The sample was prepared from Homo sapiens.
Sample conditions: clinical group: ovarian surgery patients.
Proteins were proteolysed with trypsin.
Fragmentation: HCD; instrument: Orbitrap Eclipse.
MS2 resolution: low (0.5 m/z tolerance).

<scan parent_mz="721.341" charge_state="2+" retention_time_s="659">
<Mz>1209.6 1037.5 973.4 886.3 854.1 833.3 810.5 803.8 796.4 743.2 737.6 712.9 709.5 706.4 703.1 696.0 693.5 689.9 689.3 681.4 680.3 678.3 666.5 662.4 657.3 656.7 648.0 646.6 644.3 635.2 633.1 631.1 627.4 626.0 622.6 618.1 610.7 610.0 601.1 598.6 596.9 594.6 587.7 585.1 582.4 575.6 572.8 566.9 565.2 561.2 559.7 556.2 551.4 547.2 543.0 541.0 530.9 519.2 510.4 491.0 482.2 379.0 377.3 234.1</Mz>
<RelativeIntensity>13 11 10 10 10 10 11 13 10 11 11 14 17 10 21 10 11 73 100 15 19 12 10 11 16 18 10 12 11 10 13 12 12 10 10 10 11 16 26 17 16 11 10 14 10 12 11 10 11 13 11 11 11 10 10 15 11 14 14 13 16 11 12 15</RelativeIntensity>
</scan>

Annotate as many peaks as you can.
- y2, 234.1
- a4, 377.3
- y10^2, 601.1
- y11^2, 644.3
- b7-H2O, 678.3
- y7, 833.3
- y9, 1037.5

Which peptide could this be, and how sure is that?
GPSYGM[+15.9949]SREVQSK (prob. 99%)

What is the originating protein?
Transgelin (TAGLN, Q01995), residues 5 to 17.

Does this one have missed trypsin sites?
After R8; 1 in total.

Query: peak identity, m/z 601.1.
mz=601.1; ion=y10^2; description=the last 10 residues (YGMSREVQSK), charge 2+

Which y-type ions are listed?
y2, y7, y9, y10 and y11.